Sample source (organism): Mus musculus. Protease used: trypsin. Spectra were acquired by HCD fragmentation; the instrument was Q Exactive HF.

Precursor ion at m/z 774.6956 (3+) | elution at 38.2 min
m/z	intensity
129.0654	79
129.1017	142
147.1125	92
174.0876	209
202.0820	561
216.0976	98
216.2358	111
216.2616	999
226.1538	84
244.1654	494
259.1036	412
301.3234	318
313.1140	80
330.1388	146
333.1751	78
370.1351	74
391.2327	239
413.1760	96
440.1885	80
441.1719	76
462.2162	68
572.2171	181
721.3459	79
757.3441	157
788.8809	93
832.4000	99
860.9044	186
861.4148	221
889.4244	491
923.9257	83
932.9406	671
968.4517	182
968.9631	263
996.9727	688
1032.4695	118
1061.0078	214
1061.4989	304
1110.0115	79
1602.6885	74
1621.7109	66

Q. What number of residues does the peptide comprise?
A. Its length is 25 residues.

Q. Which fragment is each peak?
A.
y(1) +K	147.11
y(2) +P	244.17
y(3) +F	391.23
y(6) +SQD	721.35
y(15)^2	788.88
y(16)^2 +S	832.40
y(17)^2 +G	860.90
y(18)^2 +G	889.42
y(19)^2 +S	932.94
y(20)^2 +A	968.45
y(21)^2 +G	996.97
y(23)^2 +GA	1061.01
b(2) +NS	202.08
b(3) +G	259.10
b(4) +A	330.14
y(1)-H2O	129.10
y(2)-H2O	226.15
y(19)-H2O^2	923.93
b(4)-NH3	313.11
b(5)-NH3	370.14
b(6)-H2O	440.19
b(6)-NH3	441.17
a(2)	174.09
int(GA)	129.07
int(SQ)	216.10

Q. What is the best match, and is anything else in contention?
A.
  NSGAGASGGSGSGENGRVVSQDFPK (prob. 99%)

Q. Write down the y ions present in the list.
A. y1, y2, y3, y6, y15, y16, y17, y18, y19, y20, y21 and y23.